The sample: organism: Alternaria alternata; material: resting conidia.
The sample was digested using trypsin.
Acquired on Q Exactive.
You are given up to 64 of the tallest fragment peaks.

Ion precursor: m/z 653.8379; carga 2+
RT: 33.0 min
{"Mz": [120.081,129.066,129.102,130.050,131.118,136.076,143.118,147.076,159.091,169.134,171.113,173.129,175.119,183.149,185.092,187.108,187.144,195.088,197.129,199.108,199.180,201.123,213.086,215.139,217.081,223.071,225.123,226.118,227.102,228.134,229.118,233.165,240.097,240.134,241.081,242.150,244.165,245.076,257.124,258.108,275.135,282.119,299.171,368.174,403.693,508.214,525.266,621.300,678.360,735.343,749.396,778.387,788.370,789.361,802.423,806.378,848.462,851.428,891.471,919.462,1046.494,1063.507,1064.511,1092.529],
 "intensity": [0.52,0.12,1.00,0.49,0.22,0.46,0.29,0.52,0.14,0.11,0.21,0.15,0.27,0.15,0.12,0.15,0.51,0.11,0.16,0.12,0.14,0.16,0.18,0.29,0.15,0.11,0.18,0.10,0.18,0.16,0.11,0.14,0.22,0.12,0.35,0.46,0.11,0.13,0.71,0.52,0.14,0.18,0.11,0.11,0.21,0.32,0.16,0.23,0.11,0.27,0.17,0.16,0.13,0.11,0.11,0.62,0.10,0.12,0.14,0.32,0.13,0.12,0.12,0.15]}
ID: HGSPEINAILQQ [confident, 99%]
PTMs: none
Formula: C56H91N17O19
Error: -4.9 ppm
Cleavages seen: 9 of 11
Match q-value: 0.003
Precursor neutral mass: 1305.661 Da
Residues the ladder does not order: H1-G2, P4-E5
Assignments: 129.066 [y1-H2O], 130.050 [y1-NH3], 147.076 [y1], 195.088 [b2], 257.124 [y2-H2O], 258.108 [y2-NH3], 275.135 [y2], 282.119 [b3], 299.171 [internal-INA], 368.174 [b7²⁺], 403.693 [b8²⁺], 508.214 [b5], 525.266 [internal-PEINA], 621.300 [b6], 735.343 [b7], 778.387 [a8], 788.370 [b8-H2O], 806.378 [b8], 891.471 [a9], 919.462 [b9]